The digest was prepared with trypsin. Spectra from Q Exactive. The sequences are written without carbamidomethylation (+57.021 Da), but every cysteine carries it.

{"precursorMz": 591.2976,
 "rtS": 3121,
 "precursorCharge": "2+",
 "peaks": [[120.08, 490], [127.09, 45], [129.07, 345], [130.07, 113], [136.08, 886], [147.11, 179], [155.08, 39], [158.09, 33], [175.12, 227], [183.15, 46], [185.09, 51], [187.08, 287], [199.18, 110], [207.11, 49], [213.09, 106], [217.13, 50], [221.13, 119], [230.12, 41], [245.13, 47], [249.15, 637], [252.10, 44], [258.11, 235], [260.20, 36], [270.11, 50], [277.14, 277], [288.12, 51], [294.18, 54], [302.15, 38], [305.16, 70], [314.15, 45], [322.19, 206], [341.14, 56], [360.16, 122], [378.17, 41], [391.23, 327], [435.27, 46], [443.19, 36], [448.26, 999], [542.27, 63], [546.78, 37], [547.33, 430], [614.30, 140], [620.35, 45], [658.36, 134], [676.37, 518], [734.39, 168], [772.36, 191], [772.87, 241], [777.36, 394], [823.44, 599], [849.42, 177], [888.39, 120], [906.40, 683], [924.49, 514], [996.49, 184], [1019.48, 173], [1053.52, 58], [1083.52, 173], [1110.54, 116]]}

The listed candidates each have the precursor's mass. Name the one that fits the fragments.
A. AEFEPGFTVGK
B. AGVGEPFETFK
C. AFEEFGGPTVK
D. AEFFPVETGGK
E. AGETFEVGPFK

AGETFEVGPFK, choice E. b and y ions matched in the spectrum: 2 for A, 5 for B, 2 for C, 2 for D and 11 for E.

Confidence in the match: secure, 99%
Labelled peaks:
m/z 147.11: y1
m/z 294.18: y2
m/z 391.23: y3
m/z 448.26: y4
m/z 547.33: y5
m/z 676.37: y6
m/z 823.44: y7
m/z 924.49: y8
m/z 1053.52: y9
m/z 1110.54: y10
m/z 258.11: b3
m/z 658.36: y6-H2O
m/z 546.78: y10-H2O++
m/z 341.14: b4-H2O
m/z 230.12: a3
m/z 127.09: internal GP-CO
m/z 155.08: internal GP
m/z 217.13: internal PF-CO
m/z 245.13: internal PF
m/z 270.11: internal GET-H2O
m/z 288.12: internal GET
m/z 302.15: internal GPF
m/z 360.16: internal ETF-H2O
m/z 378.17: internal ETF
m/z 120.08: F immonium
Looks chimeric with: YLEYYEFR [z=2] - y1 175.12, y2 322.19, y4 614.30, y5 777.36, y6 906.40, y7 1019.48